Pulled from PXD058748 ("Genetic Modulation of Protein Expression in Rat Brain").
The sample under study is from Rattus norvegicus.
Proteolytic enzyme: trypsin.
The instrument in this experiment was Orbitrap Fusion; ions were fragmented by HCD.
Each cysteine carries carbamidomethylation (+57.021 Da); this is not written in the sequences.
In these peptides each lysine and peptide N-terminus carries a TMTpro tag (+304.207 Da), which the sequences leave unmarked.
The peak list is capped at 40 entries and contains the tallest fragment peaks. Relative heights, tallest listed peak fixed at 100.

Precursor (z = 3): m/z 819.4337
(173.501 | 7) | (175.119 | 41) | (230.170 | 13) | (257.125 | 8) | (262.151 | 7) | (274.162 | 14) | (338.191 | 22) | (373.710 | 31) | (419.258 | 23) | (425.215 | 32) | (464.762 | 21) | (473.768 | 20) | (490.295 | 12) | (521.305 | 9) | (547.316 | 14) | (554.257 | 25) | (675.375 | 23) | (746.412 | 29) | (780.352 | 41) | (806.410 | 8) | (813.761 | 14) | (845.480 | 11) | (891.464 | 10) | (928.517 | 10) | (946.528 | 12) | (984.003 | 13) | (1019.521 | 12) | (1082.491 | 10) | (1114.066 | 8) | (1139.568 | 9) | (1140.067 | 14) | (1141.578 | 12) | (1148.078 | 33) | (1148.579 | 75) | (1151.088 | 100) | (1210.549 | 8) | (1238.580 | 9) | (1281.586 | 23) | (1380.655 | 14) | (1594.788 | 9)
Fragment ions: 175.119 = y1 | 262.151 = y2 | 425.215 = y3 | 554.257 = y4 | 780.352 = y6 | 806.410 = y13²⁺ | 891.464 = y15²⁺ | 984.003 = y17²⁺ | 1019.521 = y18²⁺ | 419.258 = b1 | 490.295 = b2 | 547.316 = b3 | 675.375 = b4 | 746.412 = b5 | 845.480 = b6 | 946.528 = b7 | 1082.491 = y8-NH3 | 1210.549 = y9-NH3 | 1281.586 = y10-NH3 | 1380.655 = y11-NH3 | 1594.788 = y13-NH3 | 928.517 = b7-H2O | 813.761 = p-NH3³⁺ | 257.125 = int. AGQ
Candidate: NAGQAVTIVAQYRPEEYSR (firm, 99%)
Formula: C101[13C]7H171N29[15N]2O34; Theoretical neutral mass: 2455.2780 Da; Explained intensity: 51%; Bonds covered: 12 of 18; Precursor neutral mass: 2455.279 Da; Residues the ladder does not order: I8-R13, P14-E15